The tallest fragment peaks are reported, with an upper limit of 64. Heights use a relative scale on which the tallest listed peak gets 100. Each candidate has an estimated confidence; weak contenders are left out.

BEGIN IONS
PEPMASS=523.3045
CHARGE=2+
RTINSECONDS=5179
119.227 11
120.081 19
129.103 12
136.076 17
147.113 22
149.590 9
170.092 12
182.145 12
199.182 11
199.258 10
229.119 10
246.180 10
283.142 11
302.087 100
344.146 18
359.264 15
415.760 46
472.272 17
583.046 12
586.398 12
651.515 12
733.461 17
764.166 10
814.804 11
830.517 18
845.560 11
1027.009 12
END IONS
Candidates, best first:
1. GGTPFNILVK [99%]
Modifications: none | Elemental formula: C49H80N12O13 | Monoisotopic mass: 1044.5968 Da | Precursor mass error: -2.2 ppm | Matched intensity: 36% | Bond coverage: 6 of 9 | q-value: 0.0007 | From protein: PTS mannose transporter subunit IIA (BSQ49_12395, A0A3Q8CAS3) | Species: Liquorilactobacillus hordei | Precursor neutral mass: 1044.594 Da | Order taken from the database: G1-T3, N6-I7
Peak labels: {"120.081": "imm. F", "129.103": "y1-18", "147.113": "y1", "246.180": "y2", "359.264": "y3", "415.760": "y7^2+", "586.398": "y5", "733.461": "y6", "830.517": "y7"}

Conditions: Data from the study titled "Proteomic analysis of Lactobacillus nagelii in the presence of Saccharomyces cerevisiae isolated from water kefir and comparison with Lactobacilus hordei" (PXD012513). Sample conditions: organism: Liquorilactobacillus hordei; strain: TMW 1.1822; material: whole culture cells; treatment: none (single culture); time: 10 hour; medium: water kefir medium. Peptides were produced with trypsin as the protease. Mass spectrometer Q Exactive HF, fragmentation HCD.